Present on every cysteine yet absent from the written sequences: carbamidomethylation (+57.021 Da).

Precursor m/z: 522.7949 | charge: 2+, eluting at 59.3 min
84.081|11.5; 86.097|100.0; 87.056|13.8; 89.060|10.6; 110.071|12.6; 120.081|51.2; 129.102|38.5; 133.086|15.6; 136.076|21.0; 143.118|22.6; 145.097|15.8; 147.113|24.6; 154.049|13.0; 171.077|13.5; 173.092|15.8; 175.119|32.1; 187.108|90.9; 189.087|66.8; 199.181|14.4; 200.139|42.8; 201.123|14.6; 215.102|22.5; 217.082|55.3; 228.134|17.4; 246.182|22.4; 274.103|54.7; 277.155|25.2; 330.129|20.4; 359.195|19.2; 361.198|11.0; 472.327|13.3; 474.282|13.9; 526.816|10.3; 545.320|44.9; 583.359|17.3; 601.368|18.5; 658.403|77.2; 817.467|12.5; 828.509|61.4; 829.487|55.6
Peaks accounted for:
imm. L/I	86.097
y1	175.119
a2	189.087
b2	217.082
b3	274.103
y2	361.198
y3	474.282
y4	545.320
y5	658.403
y7	828.509
Potential peptides:
  SEGILALWR - secure
PTMs: none
Theoretical neutral mass: 1043.5764 Da
Mass error: -1.1 ppm
Intensity explained: 43%
Precursor neutral mass: 1043.575 Da
Residues whose order the peaks leave open: S1-E2

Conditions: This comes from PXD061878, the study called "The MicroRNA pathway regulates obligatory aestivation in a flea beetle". The biological source of the sample is Psylliodes chrysocephalus. Enzyme used for proteolysis: trypsin. Acquisition: HCD on Q Exactive.